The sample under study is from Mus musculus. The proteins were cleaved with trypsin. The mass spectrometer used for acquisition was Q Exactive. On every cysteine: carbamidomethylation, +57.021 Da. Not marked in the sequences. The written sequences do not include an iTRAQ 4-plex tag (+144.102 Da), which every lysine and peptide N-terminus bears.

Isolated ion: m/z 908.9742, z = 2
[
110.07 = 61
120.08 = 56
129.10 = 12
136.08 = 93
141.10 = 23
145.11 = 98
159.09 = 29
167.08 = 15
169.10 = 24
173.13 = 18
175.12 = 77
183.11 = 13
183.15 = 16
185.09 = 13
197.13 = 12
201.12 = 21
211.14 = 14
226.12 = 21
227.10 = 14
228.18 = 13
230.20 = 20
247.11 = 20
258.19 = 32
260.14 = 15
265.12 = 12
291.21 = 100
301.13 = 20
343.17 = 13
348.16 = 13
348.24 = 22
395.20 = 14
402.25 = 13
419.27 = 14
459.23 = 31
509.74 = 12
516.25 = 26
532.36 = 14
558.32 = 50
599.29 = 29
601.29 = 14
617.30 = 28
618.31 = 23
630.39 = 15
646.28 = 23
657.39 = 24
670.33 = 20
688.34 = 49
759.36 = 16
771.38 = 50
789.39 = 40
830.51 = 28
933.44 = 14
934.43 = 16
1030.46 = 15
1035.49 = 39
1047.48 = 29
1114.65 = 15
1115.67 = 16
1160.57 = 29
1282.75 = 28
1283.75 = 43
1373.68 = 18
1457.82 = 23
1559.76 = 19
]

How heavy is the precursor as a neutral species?
By the relation M = (m/z − 1.00728) × 2, M is 1815.934 Da.

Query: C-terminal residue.
Arginine, i.e. R.

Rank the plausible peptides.
  IWNVINWENVTER, 99%

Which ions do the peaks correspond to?
- tag ion, 145.11
- immonium W, 159.09
- y1, 175.12
- a1, 230.20
- b1, 258.19
- b3, 558.32
- y5-NH3, 601.29
- y5, 618.31
- b4, 657.39
- y12-H2O^2, 771.38
- y7, 933.44
- y8-NH3, 1030.46
- y8, 1047.48
- y9, 1160.57
- y11, 1373.68
- y12, 1559.76

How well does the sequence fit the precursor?
The mass error is -2.8 ppm, as the calculated m/z is 908.9768.

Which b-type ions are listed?
b1, b3 and b4.

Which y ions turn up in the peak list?
y1, y5, y7, y8, y9, y11 and y12.